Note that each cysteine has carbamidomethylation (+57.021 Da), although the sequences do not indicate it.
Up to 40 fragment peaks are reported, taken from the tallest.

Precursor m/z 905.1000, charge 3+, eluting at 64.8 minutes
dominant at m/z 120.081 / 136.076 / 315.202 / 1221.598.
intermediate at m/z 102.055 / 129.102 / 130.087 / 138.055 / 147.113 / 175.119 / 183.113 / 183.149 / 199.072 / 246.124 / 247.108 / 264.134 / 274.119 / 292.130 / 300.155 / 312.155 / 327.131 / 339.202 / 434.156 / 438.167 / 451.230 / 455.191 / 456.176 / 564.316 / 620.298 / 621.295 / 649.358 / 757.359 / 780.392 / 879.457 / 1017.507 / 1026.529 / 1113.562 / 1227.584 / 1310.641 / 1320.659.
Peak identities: y1 = 175.119, y4 = 620.298, y5 = 757.359, y7 = 1017.507, y9 = 1221.598, y10 = 1320.659, b2 = 292.130, b3 = 455.191, b2-H2O = 274.119, b3-NH3 = 438.167, b5-H2O = 621.295, a2 = 264.134, internal ALD = 300.155, internal YY = 327.131, internal PDNE = 456.176, immonium E = 102.055, immonium F = 120.081, immonium Y = 136.076
Candidate: QYYLALDAPDNEVGFLFHCWVR (90%)
Mods: only the fixed ones; Elemental formula: C127H177N31O34S; Mass error: -0.5 ppm; Intensity explained: 52%; Bond coverage: 8 of 21; From protein: Golgi-associated RAB2 interactor protein 5B (GARIN5B, Q8N5Q1); Location: 130-151; Species: Homo sapiens; Measured neutral mass: 2712.278 Da; Order not fixed by the main ion series: Q1-Y2, L4-E12, G14-F15, L16-F17, C19-V21

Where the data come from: Taxonomy: Homo sapiens. The sample: material: ejaculated spermatozoa. Cleaved with trypsin. Fragmentation was done with HCD.